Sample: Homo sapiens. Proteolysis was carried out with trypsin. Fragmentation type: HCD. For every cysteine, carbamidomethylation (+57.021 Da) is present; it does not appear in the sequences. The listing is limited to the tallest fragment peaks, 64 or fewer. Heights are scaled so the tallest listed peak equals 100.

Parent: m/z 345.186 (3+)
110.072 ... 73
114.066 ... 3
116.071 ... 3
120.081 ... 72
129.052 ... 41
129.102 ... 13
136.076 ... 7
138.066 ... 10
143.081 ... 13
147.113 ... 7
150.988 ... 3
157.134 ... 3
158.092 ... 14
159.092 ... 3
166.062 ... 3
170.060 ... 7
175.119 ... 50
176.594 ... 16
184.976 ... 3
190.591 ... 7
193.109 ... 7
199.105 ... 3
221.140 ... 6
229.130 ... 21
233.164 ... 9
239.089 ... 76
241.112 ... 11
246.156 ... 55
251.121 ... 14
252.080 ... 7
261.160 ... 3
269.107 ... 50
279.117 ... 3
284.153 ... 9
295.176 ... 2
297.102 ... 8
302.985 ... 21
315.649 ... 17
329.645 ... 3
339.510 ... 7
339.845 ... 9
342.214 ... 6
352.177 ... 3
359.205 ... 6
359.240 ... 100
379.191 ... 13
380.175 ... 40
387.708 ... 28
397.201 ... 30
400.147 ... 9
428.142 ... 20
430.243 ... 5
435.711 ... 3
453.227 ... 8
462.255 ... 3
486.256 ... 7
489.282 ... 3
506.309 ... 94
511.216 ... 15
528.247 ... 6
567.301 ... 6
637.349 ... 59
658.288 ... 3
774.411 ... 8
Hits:
1) KMHMFIAR 99%
Modifications: none; Formula: C46H76N14O9S2; Calculated mass: 1032.5361 Da; Share of listed intensity explained: 70%; Backbone bonds with an ion: 7 of 7; Taxon: Homo sapiens; Neutral mass: 1032.536 Da; Order taken from the database: none
Peak annotations: imm. H 110.072; imm. F 120.081; y1-NH3 158.092; y1 175.119; b3-NH3²⁺ 190.591; b3²⁺ 199.105; y2-NH3 229.130; internal FI-CO 233.164; internal MH-CO 241.112; y2 246.156; internal MF-CO 251.121; internal FI 261.160; internal MH 269.107; internal MF 279.117; b5-NH3²⁺ 329.645; precursor-NH3³⁺ 339.510; y3-NH3 342.214; y3 359.240; b3-H2O 379.191; b3-NH3 380.175; y6²⁺ 387.708; b3 397.201; internal MHM 400.147; y7²⁺ 453.227; y4-NH3 489.282; y4 506.309; b4-NH3 511.216; b4 528.247; y5 637.349; b5-NH3 658.288; y6 774.411